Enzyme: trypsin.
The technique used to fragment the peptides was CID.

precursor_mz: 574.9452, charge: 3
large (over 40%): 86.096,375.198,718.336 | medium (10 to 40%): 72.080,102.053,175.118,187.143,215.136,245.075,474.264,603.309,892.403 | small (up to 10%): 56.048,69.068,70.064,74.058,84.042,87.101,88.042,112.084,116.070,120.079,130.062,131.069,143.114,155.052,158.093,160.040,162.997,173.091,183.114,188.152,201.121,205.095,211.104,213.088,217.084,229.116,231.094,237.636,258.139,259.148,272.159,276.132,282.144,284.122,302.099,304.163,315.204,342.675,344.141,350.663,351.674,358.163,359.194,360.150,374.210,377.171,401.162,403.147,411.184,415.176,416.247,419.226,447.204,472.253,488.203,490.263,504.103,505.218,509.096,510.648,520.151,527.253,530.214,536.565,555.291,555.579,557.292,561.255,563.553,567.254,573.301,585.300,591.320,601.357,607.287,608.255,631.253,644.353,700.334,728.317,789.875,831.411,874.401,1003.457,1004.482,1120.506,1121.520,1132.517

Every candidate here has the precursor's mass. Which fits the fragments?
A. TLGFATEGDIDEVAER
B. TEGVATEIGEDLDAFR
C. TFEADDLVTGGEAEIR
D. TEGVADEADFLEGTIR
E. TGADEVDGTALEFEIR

(A)
b and y ion matches: 17 for A, 2 for B, 1 for C, 2 for D and 1 for E.

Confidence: 99%
What each peak is: 72.080 (imm. V), 74.058 (a1), 86.096 (imm. L/I), 87.101 (imm. L/I M+1), 102.053 (imm. E), 120.079 (imm. F), 158.093 (y1-NH3), 173.091 (int. AT), 175.118 (y1), 187.143 (a2), 201.121 (int. DI-CO), 205.095 (int. GF), 215.136 (b2), 229.116 (int. DI), 231.094 (int. TE), 237.636 (y4 2+), 245.075 (int. DE), 272.159 (b3), 276.132 (int. GFA), 302.099 (int. EGD), 304.163 (y2), 344.141 (int. DID), 350.663 (y6-H2O 2+), 375.198 (y3), 401.162 (int. GDID), 403.147 (int. TEGD), 419.226 (b4), 472.253 (b5-H2O), 474.264 (y4), 490.263 (b5), 573.301 (b6-H2O), 585.300 (y5-H2O), 591.320 (b6), 603.309 (y5), 700.334 (y6-H2O), 718.336 (y6), 831.411 (y7), 874.401 (b9-H2O), 892.403 (b9), 1003.457 (y9), 1120.506 (b11), 1121.520 (b11 M+1), 1132.517 (y10)